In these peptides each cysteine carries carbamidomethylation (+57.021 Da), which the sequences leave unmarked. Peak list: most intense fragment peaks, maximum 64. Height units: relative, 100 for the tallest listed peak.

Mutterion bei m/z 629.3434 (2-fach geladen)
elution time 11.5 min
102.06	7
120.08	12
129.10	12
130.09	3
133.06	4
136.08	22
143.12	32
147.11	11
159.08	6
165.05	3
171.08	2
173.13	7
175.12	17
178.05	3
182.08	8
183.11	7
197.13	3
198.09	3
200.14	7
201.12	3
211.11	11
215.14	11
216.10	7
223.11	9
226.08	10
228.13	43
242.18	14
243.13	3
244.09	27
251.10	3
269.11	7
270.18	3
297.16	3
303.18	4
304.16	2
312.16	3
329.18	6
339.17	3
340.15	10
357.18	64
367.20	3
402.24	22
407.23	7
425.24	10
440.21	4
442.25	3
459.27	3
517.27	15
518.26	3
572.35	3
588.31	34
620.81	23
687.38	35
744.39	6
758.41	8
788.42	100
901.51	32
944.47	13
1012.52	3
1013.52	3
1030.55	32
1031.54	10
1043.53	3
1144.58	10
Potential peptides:
* INEITVADVQR [99%]
Formula: C53H92N16O19
Monoisotopic mass: 1256.6725 Da
Mass error: -0.2 ppm
Intensity explained: 66%
Backbone bonds with an ion: 9 of 10
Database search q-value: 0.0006
Stretches of unproven order: I1-N2
Fragment matches: {"y1": 175.12, "y2": 303.18, "y3": 402.24, "y4": 517.27, "y5": 588.31, "y6": 687.38, "y7": 788.42, "y8": 901.51, "y9": 1030.55, "b2": 228.13, "b3": 357.18, "y8-H2O^2": 442.25, "y9-NH3": 1013.52, "b2-NH3": 211.11, "b3-H2O": 339.17, "b3-NH3": 340.15, "a2": 200.14, "a3": 329.18, "int(TV-CO)": 173.13, "int(TV-H2O)": 183.11, "int(IT-H2O)": 197.13, "int(TV)": 201.12, "int(IT)": 215.14, "int(NE-CO)": 216.10, "int(NE-H2O)": 226.08, "int(EI)": 243.13, "int(NE)": 244.09, "Imm-E": 102.06}

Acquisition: Species in the dataset: Dictyostelium discoideum and Salmonella enterica subsp. enterica serovar Typhimurium str. 14028S. Conditions of this sample: fraction: gel slice 1. The digest was prepared with trypsin. Fragment spectra were generated by HCD and measured on Q Exactive.